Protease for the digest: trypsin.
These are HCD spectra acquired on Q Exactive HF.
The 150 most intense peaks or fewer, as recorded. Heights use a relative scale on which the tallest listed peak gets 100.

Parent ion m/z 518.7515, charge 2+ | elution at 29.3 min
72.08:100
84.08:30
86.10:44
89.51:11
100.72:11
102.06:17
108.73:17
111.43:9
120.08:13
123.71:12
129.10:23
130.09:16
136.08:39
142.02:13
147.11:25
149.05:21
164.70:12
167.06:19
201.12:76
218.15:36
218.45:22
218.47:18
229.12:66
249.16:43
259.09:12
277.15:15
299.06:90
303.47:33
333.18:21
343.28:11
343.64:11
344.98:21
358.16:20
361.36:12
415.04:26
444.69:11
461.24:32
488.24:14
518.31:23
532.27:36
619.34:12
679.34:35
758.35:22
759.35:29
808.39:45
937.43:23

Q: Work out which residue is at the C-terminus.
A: Lysine, i.e. K.

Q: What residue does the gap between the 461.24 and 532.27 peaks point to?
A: The residue mass of alanine (A) is 71.04, which matches the gap of 71.03.

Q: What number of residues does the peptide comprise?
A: 10 residues in total.

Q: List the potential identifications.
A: VEEFAGAN[Deamidated]AK (0.99)

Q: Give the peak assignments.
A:
- y1, 147.11
- y2, 218.15
- y3, 333.18
- y5, 461.24
- y6, 532.27
- y7, 679.34
- y8, 808.39
- y9, 937.43
- b2, 229.12
- b3, 358.16
- y1-H2O, 129.10
- y1-NH3, 130.09
- a2, 201.12
- int(EE), 259.09
- immonium V, 72.08
- immonium K-NH3, 84.08
- immonium E, 102.06
- immonium F, 120.08

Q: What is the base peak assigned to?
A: The ion immonium V gives the peak at m/z 72.08; it corresponds to the immonium ion of valine.

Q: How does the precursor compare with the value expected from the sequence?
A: Computed m/z 518.7509, giving +1.1 ppm error.

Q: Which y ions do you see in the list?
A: y1, y2, y3, y5, y6, y7, y8 and y9.